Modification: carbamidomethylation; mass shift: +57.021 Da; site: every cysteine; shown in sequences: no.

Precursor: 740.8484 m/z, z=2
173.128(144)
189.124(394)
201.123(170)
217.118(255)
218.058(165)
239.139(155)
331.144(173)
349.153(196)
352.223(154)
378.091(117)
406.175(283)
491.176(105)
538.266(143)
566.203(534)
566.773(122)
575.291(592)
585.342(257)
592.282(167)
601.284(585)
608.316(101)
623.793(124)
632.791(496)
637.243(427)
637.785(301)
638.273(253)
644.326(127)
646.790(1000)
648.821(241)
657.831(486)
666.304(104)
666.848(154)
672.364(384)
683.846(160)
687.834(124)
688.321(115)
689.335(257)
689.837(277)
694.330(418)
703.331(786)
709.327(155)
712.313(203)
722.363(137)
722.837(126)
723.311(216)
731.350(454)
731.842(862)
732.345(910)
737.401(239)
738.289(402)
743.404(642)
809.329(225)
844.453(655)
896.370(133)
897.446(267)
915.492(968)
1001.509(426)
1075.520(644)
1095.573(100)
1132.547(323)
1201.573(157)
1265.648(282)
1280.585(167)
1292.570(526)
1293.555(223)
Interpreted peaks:
y2: 189.12
y3: 349.15
y4: 406.18
y5: 566.20
y6: 637.24
y7: 738.29
y8: 809.33
y9: 896.37
y12: 1280.59
b2: 201.12
b5: 585.34
b6: 672.36
b7: 743.40
b8: 844.45
b9: 915.49
b10: 1075.52
b10^2: 538.27
b11: 1132.55
b11^2: 566.77
b12: 1292.57
b12^2: 646.79
b13^2: 703.33
y3-H2O: 331.14
b12-H2O^2: 637.79
b12-NH3^2: 638.27
b13-H2O^2: 694.33
a2: 173.13
precursor-H2O^2: 731.84
internal CG: 218.06
internal CGC: 378.09
internal CGCL: 491.18
precursor-H2O^2 isotope: 732.35
Top hit: TVDRLSATACGCLG (almost certain)
Mods: only the fixed ones
Theoretical neutral mass: 1479.6810 Da
Mass error: +0.8 ppm
Explained intensity: 63%
Backbone bonds with an ion: 10 of 13
Order not fixed by the main ion series: T1-V2, D3-L5

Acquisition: Ion dissociation was performed by HCD. The peptides are synthetic standards.